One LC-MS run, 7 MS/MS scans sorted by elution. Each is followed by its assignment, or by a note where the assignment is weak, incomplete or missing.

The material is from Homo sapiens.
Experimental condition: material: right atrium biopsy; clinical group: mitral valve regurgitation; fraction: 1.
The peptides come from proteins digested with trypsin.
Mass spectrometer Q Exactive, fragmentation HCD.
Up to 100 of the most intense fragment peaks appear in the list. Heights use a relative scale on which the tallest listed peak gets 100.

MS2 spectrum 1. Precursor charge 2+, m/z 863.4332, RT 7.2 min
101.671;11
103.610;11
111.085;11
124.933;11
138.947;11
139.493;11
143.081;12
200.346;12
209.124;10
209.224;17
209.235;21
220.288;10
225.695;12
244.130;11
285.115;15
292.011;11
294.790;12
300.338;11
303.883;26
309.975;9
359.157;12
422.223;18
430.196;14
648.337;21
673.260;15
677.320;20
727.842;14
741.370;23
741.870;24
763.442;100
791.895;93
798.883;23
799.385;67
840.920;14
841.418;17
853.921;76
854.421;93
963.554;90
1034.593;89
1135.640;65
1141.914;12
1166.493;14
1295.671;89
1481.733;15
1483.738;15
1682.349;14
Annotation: 422.22 y4, 763.44 y7 +GKR, 963.55 y9 +TV, 1034.59 y10 +A, 1135.64 y11 +T, 1295.67 y12 +C(cam), 648.34 y12++, 1481.73 y14 +GE, 741.37 y14++, 791.90 y15++ +T, 143.08 b2 +AA, 244.13 b3 +T, 430.20 b5 +GE, 673.26 b7-H2O, 853.92 p-H2O++, 854.42 p-NH3++, 359.16 ATGE internal, 741.87 y14++ iso1
What it could be:
1) AATGEC(cam)TATVGKRSSTK isolated at M+1 (confidence 99%)
Explained intensity: 66%; Organism: Homo sapiens

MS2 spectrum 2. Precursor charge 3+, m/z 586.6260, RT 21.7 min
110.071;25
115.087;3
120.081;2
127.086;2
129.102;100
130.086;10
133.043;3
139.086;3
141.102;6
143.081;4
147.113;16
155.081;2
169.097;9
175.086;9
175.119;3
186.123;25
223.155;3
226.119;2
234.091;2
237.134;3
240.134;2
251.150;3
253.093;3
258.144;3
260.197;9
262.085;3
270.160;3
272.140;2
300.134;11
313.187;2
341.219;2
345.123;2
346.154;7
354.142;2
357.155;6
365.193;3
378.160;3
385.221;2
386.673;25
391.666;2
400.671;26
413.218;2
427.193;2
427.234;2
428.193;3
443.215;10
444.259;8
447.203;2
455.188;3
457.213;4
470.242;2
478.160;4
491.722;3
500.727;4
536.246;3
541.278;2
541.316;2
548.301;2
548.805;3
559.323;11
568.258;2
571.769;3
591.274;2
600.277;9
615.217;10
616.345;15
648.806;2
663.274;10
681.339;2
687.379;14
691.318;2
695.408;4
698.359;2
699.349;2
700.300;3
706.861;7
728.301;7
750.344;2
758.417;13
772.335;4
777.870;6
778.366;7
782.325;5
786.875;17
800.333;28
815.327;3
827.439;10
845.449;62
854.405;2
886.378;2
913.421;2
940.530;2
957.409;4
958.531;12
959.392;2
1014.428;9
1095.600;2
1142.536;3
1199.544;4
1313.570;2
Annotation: 147.11 y1 +K, 260.20 y2 +L, 559.32 y4 +PW(ox), 616.35 y5 +G, 687.38 y6 +A, 758.42 y7 +A, 845.45 y8 +S, 958.53 y9 +I, 1095.60 y10 +H, 548.30 y10++, 706.86 y13++ +TTD, 786.88 y14++ +C(cam), 186.12 b2 +GK, 346.15 b3 +C(cam), 447.20 b4 +T, 663.27 b6 +TD, 800.33 b7 +H, 400.67 b7++, 913.42 b8 +I, 457.21 b8++, 500.73 b9++ +S, 536.25 b10++ +A, 1142.54 b11 +A, 571.77 b11++, 1199.54 b12 +G, 600.28 b12++, 648.81 b13++ +P, 129.10 y1-H2O, 130.09 y1-NH3, 444.26 y3-H2O, 541.32 y4-H2O, 827.44 y8-H2O, 940.53 y9-H2O, 777.87 y14-H2O++, 778.37 y14-NH3++, 169.10 b2-NH3, 782.33 b7-H2O, 391.67 b7-H2O++, 491.72 b9-H2O++, 591.27 b12-H2O++, 772.34 a7, 115.09 AA-CO internal, 127.09 GP-CO internal, 143.08 AA internal, 155.08 GP internal, 223.16 HI-CO internal, 226.12 AGP internal, 234.09 C(cam)T-CO internal, 251.15 HI internal, 253.09 DH internal, 262.09 C(cam)T internal, 272.14 PW(ox)-CO internal, 300.13 PW(ox) internal, 354.14 TDH internal, 357.16 GPW(ox) internal, 413.22 PW(ox)L internal, 428.19 AGPW(ox) internal, 455.19 TTDH internal, 470.24 GPW(ox)L internal, 478.16 C(cam)TTD internal, 110.07 imm. H, 133.04 imm. C(cam), 548.81 y10++ iso1
What it could be:
1) GKC(cam)TTDHISAAGPW(ox)LK (confidence 85%)
Explained intensity: 79%; Organism: Homo sapiens

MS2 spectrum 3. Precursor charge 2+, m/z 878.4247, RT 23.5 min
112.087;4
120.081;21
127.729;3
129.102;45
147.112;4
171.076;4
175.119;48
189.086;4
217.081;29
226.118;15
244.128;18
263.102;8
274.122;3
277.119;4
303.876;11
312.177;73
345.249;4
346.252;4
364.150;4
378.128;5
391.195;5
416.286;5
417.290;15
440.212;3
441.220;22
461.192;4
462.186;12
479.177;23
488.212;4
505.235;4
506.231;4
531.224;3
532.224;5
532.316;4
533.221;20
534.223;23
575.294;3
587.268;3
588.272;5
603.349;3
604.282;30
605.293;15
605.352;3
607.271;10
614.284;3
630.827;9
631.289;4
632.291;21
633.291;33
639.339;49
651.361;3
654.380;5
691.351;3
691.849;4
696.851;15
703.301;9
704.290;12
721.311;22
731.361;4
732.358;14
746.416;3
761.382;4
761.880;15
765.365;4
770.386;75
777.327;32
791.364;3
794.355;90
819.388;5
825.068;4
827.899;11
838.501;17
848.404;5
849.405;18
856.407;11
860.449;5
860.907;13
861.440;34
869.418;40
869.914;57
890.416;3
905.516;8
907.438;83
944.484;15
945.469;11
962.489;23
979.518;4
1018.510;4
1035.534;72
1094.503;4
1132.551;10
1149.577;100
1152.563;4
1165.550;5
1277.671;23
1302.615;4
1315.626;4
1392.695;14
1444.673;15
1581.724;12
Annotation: 175.12 y1 +R, 312.18 y2 +H, 441.22 y3 +E, 604.28 y4 +Y, 794.36 y5 +W(kyn), 907.44 y6 +I, 1035.53 y7 +K, 1149.58 y8 +N, 575.29 y8++, 1277.67 y9 +K, 639.34 y9++, 1392.70 y10 +D, 696.85 y10++, 770.39 y11++ +F, 827.90 y12++ +D, 217.08 b2 +TD, 364.15 b3 +F, 479.18 b4 +D, 607.27 b5 +K, 721.31 b6 +N, 849.41 b7 +K, 962.49 b8 +I, 1152.56 b9 +W(kyn), 1315.63 b10 +Y, 1444.67 b11 +E, 1581.72 b12 +H, 791.36 b12++, 777.33 y5-NH3, 890.42 y6-NH3, 1018.51 y7-NH3, 1132.55 y8-NH3, 630.83 y9-NH3++, 761.38 y11-H2O++, 761.88 y11-NH3++, 819.39 y12-NH3++, 703.30 b6-H2O, 704.29 b6-NH3, 944.48 b8-H2O, 945.47 b8-NH3, 189.09 a2, 869.42 p-H2O++, 869.91 p-NH3++, 244.13 DK internal, 263.10 DF internal, 378.13 DFD internal, 391.20 FDK internal, 505.24 FDKN internal, 112.09 imm. R-NH3, 120.08 imm. F
What it could be:
1) TDFDKNKIW(kyn)YEHR (confidence 90%)
Explained intensity: 72%; Organism: Homo sapiens

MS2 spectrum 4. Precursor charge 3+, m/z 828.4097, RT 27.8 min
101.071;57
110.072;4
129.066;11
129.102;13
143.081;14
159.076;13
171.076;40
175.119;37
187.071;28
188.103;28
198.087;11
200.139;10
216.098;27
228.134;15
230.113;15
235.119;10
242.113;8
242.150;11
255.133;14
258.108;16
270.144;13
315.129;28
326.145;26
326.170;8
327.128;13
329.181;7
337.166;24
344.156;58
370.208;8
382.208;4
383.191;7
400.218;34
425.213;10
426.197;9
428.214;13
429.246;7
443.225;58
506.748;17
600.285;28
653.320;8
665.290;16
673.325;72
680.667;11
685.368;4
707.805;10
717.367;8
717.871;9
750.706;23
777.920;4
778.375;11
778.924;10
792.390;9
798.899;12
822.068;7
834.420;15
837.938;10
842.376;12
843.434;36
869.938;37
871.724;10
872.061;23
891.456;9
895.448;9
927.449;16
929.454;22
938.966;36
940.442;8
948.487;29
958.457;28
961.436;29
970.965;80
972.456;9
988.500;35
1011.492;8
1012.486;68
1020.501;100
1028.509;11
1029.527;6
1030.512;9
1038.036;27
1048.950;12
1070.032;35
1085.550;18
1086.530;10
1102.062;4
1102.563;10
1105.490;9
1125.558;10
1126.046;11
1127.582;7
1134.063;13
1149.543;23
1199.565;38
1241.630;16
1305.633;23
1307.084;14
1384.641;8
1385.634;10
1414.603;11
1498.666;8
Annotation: 175.12 y1 +R, 665.29 y5, 778.38 y6 +I, 1012.49 y8 +PH, 506.75 y8++, 1149.54 y9 +H, 1305.63 y11 +GV, 653.32 y11++, 717.37 y12++ +K, 798.90 y13++ +Y, 834.42 y14++ +A, 869.94 y15++ +A, 927.45 y16++ +D, 970.97 y17++ +S, 1020.50 y18++ +V, 1070.03 y19++ +V, 1134.06 y20++ +Q, 216.10 b2 +NT, 344.16 b3 +Q, 443.23 b4 +V, 948.49 y8-CH4SO, 1085.55 y9-CH4SO, 1241.63 y11-CH4SO, 685.37 y12-CH4SO++, 837.94 y15-CH4SO++, 895.45 y16-CH4SO++, 938.97 y17-CH4SO++, 988.50 y18-CH4SO++, 1011.49 y18-H2O++, 1038.04 y19-CH4SO++, 1102.06 y20-CH4SO++, 1125.56 y20-NH3++, 198.09 b2-H2O, 326.15 b3-H2O, 327.13 b3-NH3, 425.21 b4-H2O, 426.20 b4-NH3, 188.10 a2, 822.07 p-H2O+++, 143.08 AA internal, 159.08 DA-CO internal, 187.07 DA internal, 200.14 QV-CO internal, 228.13 QV internal, 230.11 TQ internal, 235.12 HP internal, 258.11 DAA internal, 329.18 TQV internal, 101.07 imm. Q, 110.07 imm. H, 717.87 y12++ iso1, 1102.56 y20-CH4SO++ iso1
What it could be:
1) NTQVVSDAAYKGVHPHIVEM(ox)DR isolated at M+1 (confidence 99%)
Explained intensity: 61%; Organism: Homo sapiens

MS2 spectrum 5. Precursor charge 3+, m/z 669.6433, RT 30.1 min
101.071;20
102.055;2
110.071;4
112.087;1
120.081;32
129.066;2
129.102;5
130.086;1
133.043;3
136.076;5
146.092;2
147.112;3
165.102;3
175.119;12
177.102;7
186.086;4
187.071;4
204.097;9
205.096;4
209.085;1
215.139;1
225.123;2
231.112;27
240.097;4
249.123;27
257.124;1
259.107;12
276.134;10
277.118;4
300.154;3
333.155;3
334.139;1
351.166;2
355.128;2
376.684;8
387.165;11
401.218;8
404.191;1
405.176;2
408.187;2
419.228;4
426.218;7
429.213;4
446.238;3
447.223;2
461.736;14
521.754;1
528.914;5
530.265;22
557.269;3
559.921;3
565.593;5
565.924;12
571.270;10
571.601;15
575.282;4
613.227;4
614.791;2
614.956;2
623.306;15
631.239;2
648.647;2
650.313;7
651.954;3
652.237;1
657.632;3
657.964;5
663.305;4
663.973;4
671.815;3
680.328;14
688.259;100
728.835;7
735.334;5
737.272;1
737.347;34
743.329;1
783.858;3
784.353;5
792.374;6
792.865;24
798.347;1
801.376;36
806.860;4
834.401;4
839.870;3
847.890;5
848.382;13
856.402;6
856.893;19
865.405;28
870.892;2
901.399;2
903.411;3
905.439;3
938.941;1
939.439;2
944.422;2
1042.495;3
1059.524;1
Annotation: 175.12 y1 +R, 376.68 y6++, 426.22 y7++ +V, 461.74 y8++ +A, 1059.52 y9 +H, 530.27 y9++, 623.31 y10++ +W, 680.33 y11++ +N, 737.35 y12++ +N, 801.38 y13++ +Q, 865.41 y14++ +Q, 938.94 y15++ +F, 277.12 b2 +EF, 405.18 b3 +Q, 735.33 y6-NH3, 834.40 y7-NH3, 905.44 y8-NH3, 1042.50 y9-NH3, 521.75 y9-NH3++, 614.79 y10-NH3++, 671.82 y11-NH3++, 728.84 y12-NH3++, 792.87 y13-NH3++, 856.89 y14-NH3++, 259.11 b2-H2O, 387.17 b3-H2O, 102.06 a1, 249.12 a2, 663.31 p-H2O+++, 177.10 GF-CO internal, 205.10 GF internal, 257.12 QQ internal, 276.13 FQ internal, 404.19 FQQ internal, 101.07 imm. Q, 110.07 imm. H, 112.09 imm. R-NH3, 120.08 imm. F, 133.04 imm. C(cam), 939.44 y15++ iso1
What it could be:
1) EFQQNNWHAVGC(cam)GFRR isolated at M+1 (confidence 99%)
Explained intensity: 53%; Organism: Homo sapiens

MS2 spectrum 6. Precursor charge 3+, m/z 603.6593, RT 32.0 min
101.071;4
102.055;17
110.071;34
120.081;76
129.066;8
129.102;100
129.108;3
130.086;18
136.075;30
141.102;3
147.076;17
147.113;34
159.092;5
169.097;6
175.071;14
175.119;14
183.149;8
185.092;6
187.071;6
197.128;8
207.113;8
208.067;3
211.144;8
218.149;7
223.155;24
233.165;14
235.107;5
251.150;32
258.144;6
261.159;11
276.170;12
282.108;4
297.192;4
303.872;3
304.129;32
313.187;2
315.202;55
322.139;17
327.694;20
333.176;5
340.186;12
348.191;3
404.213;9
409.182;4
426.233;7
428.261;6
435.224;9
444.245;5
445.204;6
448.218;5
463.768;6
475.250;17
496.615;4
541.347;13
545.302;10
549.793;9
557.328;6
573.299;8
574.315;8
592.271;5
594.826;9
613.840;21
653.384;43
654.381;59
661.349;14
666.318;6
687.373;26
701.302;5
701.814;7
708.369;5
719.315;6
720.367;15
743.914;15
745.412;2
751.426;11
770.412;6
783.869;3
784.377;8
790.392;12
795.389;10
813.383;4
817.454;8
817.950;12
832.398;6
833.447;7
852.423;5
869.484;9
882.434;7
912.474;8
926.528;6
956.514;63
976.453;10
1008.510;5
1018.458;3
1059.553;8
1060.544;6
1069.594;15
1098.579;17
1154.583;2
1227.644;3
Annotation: 147.11 y1 +K, 218.15 y2 +A, 315.20 y3 +P, 444.25 y4 +E, 557.33 y5 +L, 654.38 y6 +P, 327.69 y6++, 926.53 y9 +GSK, 463.77 y9++, 1098.58 y11 +GD, 549.79 y11++, 613.84 y12++ +K, 687.37 y13++ +F, 743.91 y14++ +L, 817.45 y15++ +F, 545.30 y15+++, 574.32 y16+++ +S, 175.07 b2 +SS, 322.14 b3 +F, 435.22 b4 +L, 882.43 b8, 1154.58 b11 +GSK, 129.10 y1-H2O, 130.09 y1-NH3, 297.19 y3-H2O, 426.23 y4-H2O, 304.13 b3-H2O, 147.08 a2, 313.19 SKP internal, 340.19 PLE internal, 348.19 SFL internal, 448.22 FKGD internal, 102.06 imm. E, 120.08 imm. F, 817.95 y15++ iso1
What it could be:
1) SSFLFKGDGSKPLEPAK isolated at M+1 (confidence 99%)
Explained intensity: 51%; Organism: Homo sapiens

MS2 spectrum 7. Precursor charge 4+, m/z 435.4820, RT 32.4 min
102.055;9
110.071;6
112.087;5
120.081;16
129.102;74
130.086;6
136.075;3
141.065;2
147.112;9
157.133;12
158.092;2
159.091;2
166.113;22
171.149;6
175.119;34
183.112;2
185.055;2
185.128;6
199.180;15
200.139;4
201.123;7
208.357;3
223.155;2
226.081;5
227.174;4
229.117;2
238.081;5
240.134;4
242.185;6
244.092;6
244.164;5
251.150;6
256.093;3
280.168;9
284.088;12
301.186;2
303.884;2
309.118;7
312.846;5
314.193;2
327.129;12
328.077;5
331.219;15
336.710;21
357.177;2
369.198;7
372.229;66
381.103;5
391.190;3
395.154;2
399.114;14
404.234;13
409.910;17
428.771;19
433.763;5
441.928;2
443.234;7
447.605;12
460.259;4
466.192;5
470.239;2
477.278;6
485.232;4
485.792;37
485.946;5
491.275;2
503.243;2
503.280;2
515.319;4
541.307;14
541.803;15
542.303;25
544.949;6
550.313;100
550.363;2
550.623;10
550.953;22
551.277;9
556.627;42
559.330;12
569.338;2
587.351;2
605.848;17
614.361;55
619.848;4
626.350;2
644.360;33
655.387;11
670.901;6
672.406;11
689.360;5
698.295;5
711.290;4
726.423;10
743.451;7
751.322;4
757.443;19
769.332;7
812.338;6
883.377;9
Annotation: 175.12 y1 +R, 331.22 y2 +R, 166.11 y2++, 460.26 y3 +E, 559.33 y4 +V, 280.17 y4++, 336.71 y5++ +I, 743.45 y6 +A, 372.23 y6++, 428.77 y7++ +I, 485.79 y8++ +N, 550.31 y9++ +E, 614.36 y10++ +K, 409.91 y10+++, 670.90 y11++ +L, 447.61 y11+++, 485.95 y12+++ +D, 556.63 y14+++ +N(-nh3)D, 284.09 b3 +AN(-nh3)D, 399.11 b4 +D, 769.33 b7 +LKE, 883.38 b8 +N, 158.09 y1-NH3, 314.19 y2-NH3, 443.23 y3-NH3, 542.30 y4-NH3, 655.39 y5-NH3, 726.42 y6-NH3, 477.28 y8-NH3++, 541.31 y9-H2O++, 541.80 y9-NH3++, 605.85 y10-NH3++, 381.10 b4-H2O, 751.32 b7-H2O, 141.07 a2, 256.09 a3, 157.13 IA-CO internal, 185.13 IA internal, 201.12 DL-CO internal, 226.08 EN-H2O internal, 229.12 DL internal, 242.19 LK internal, 244.09 EN internal, 328.08 N(-nh3)DD internal, 357.18 ENI internal, 102.06 imm. E, 112.09 imm. R-NH3
What it could be:
1) AN(-nh3)DDLKENIAIVERR (confidence 70%)